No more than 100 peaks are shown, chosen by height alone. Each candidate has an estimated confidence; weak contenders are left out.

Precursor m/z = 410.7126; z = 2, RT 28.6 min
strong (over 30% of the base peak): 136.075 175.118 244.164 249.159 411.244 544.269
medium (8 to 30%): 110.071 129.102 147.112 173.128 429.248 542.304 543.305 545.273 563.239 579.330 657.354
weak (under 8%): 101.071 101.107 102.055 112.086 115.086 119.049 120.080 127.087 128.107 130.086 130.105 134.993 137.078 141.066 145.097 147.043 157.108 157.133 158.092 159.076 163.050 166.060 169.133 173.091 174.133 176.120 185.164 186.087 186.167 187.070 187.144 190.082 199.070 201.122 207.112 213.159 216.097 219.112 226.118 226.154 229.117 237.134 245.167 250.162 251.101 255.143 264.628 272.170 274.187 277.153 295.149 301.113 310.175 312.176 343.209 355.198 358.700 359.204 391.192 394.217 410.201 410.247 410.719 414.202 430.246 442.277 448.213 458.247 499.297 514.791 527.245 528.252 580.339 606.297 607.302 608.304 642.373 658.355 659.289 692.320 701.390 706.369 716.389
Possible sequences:
1. YLDGQPK (firm, 98%)
PTMs: none | Formula: C37H57N9O12 | Monoisotopic mass: 819.4127 Da | Error: -2.5 ppm | Intensity explained: 47% | Bond coverage: 5 of 6 | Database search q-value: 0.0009 | Source protein: Protease, insulinase family/protease, insulinase family (VC_0554, Q9KUG7) | Position in protein: 451-457 | Species: Vibrio cholerae | Order not shown by the fragments: G4-Q5
Ions assigned: 101.07 [immonium Q] | 101.11 [immonium K] | 129.10 [y1-18] | 130.09 [y1-17] | 130.11 [y1-18 isotope] | 136.08 [immonium Y] | 137.08 [immonium Y isotope] | 147.11 [y1] | 158.09 [int(GQ-28)] | 186.09 [int(GQ)] | 201.12 [int(LD-28)] | 226.12 [int(QP)] | 226.15 [y2-18] | 229.12 [int(LD)] | 244.16 [y2] | 245.17 [y2 isotope] | 249.16 [a2] | 250.16 [a2 isotope] | 277.15 [b2] | 301.11 [int(DGQ)] | 355.20 [y3-17] | 429.25 [y4] | 527.25 [y5-17] | 544.27 [y5] | 545.27 [y5 isotope] | 657.35 [y6] | 658.36 [y6 isotope]

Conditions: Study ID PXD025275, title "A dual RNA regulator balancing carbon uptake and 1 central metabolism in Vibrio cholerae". Taxon: Vibrio cholerae O1 biovar El Tor str. N16961. The sample: material: cell lysate immunoprecipitate; genotype: wild type with SPA-tagged vcdP over-expression plasmid; treatment: anti-FLAG pull-down; medium: LB; time: mid-log phase. Proteolysis: trypsin. Instrument: Q Exactive Plus; fragmentation: HCD.